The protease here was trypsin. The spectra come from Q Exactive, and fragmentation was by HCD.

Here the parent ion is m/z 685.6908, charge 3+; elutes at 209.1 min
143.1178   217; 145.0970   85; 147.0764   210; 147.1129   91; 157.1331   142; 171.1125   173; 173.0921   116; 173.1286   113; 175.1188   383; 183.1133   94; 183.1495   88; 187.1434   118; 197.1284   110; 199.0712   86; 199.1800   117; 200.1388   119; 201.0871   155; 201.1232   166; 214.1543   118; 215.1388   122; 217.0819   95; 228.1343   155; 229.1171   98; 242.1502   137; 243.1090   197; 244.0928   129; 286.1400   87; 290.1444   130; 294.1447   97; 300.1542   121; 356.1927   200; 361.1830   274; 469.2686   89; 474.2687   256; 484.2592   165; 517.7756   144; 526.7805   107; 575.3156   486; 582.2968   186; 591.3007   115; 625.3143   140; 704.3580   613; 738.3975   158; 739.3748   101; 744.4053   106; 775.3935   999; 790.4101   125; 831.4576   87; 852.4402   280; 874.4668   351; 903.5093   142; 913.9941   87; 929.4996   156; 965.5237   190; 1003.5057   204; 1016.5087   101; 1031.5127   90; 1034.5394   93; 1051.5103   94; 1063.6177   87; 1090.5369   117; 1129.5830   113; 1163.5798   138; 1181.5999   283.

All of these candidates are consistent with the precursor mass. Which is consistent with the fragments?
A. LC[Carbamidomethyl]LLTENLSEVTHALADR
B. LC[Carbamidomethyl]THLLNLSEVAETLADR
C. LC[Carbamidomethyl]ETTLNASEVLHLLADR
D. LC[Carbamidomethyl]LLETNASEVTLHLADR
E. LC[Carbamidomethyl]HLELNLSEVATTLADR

Option: B; peptide: LC[Carbamidomethyl]THLLNLSEVAETLADR.

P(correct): 0.98
Matched peaks: internal-VA-CO = 143.1178, internal-VA = 171.1125, internal-AE-CO = 173.0921, internal-LS-CO = 173.1286, y1 = 175.1188, internal-LS-H2O = 183.1133, internal-TL-CO = 187.1434, internal-TL-H2O = 197.1284, internal-SE-H2O = 199.0712, internal-LN-CO = 200.1388, internal-AE = 201.0871, internal-LS = 201.1232, internal-TL = 215.1388, internal-SE = 217.0819, internal-LN = 228.1343, internal-EV = 229.1171, y2 = 290.1444, internal-EVA = 300.1542, y3 = 361.1830, y4 = 474.2687, b9-H2O(2+) = 517.7756, b9(2+) = 526.7805, y5 = 575.3156, b10-H2O(2+) = 582.2968, b10(2+) = 591.3007, b5 = 625.3143, y6 = 704.3580, b6 = 738.3975, y7 = 775.3935, b7 = 852.4402, y8 = 874.4668, b8 = 965.5237, y9 = 1003.5057, b9-H2O = 1034.5394, y10 = 1090.5369, b10-H2O = 1163.5798, b10 = 1181.5999